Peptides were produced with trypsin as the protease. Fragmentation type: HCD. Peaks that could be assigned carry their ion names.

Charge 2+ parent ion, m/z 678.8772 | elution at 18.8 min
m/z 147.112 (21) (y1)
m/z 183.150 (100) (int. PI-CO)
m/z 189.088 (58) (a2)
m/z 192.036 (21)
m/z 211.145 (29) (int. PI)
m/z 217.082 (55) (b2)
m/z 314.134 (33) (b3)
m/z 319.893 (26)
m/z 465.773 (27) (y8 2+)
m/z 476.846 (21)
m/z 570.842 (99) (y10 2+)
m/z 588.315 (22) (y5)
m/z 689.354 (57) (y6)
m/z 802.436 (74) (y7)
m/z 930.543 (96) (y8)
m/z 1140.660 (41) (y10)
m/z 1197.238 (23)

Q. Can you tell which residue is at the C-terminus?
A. K, that is, lysine.

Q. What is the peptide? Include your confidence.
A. {"SEPIKLTQQNAK": "99%"}

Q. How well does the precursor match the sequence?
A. Taking 678.8777 as the calculated m/z, the error equals -0.8 ppm.

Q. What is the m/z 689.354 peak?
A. Peak at m/z 689.354, assigned y6: the last 6 residues (TQQNAK), charge 1+.

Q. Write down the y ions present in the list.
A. y1, y5, y6, y7, y8 and y10.